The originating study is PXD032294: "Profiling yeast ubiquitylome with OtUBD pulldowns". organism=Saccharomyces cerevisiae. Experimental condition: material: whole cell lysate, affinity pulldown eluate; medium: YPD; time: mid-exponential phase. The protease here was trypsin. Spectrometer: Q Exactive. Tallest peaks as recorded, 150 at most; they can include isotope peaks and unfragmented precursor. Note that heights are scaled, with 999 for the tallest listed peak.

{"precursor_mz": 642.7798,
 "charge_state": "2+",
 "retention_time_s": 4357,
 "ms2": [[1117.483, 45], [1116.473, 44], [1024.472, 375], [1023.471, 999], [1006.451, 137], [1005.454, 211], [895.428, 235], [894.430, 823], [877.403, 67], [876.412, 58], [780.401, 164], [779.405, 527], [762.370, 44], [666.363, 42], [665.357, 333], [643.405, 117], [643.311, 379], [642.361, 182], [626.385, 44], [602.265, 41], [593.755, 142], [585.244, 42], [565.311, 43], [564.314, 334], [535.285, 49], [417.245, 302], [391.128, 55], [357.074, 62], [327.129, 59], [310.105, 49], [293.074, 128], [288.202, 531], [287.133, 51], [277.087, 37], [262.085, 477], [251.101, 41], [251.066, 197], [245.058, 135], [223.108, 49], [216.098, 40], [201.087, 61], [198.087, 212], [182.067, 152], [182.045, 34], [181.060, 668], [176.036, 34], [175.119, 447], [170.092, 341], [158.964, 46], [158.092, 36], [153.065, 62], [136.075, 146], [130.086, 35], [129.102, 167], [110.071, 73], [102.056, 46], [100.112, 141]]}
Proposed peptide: NM(ox)EDNTFELR (confidence 99%)
Modified residues: oxidation on M2 | Elemental formula: C52H81N15O21S | Monoisotopic mass: 1283.5452 Da | Mass error: -0.1 ppm | Matched intensity: 63% | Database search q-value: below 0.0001 | Protein match: Elongator complex protein 2 (ELP2, P42935) | Organism: Saccharomyces cerevisiae | Neutral mass: 1283.545 Da | Order not shown by the fragments: N1-M2
Fragment assignments: y8 (1023.471), y7 (894.430), y2 (288.202), y6 (779.405), b2 (262.085), y1 (175.119), y8 isotope (1024.472), y4 (564.314), y5 (665.357), y3 (417.245), y7 isotope (895.428), b2-CH4SO (198.087), y8-H2O (1005.454), y8-H2O isotope (1006.451), b2-NH3 (245.058), y7-NH3 (877.403), b3-CH4SO (327.129), y7-H2O (876.412), b3 (391.128), imm. E (102.056), y6-NH3 (762.370), y5 isotope (666.363), internal-NT (216.098), internal-M(ox)E (277.087), y1-NH3 (158.092)